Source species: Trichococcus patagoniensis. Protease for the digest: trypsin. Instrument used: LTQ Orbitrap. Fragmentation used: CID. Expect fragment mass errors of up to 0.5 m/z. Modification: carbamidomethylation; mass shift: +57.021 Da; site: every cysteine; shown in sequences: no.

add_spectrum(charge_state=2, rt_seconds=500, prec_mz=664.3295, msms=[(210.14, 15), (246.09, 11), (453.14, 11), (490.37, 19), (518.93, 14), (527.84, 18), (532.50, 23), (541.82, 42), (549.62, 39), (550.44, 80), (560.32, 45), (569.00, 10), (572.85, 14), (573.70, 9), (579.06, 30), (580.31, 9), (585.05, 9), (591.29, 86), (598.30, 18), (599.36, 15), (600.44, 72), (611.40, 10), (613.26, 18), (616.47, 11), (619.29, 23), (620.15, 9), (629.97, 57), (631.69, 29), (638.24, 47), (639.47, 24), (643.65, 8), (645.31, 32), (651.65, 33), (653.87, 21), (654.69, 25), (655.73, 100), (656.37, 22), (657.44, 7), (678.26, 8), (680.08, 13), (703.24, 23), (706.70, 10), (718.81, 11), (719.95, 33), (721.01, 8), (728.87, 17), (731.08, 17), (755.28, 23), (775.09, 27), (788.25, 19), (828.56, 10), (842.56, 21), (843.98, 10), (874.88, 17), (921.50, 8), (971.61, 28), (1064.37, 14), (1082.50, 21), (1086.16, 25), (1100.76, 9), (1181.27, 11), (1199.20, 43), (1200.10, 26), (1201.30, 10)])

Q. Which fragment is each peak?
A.
m/z 246.09: y2
m/z 598.30: y5
m/z 1086.16: y9
m/z 1199.20: y10
m/z 600.44: y10++
m/z 843.98: b7
m/z 541.82: b9++
m/z 1181.27: b10
m/z 1064.37: b9-H2O
m/z 591.29: b10++ or y10-H2O++
m/z 1200.10: y10 13C

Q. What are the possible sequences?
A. KLDEEDNTHVK
Certainty: confident, 99%

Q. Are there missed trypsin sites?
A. The count is 1, after K1.

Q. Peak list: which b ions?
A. b7, b9 and b10.

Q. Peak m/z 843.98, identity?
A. m/z 843.98 is identified as b7, representing the first 7 residues (KLDEEDN), charge 1+.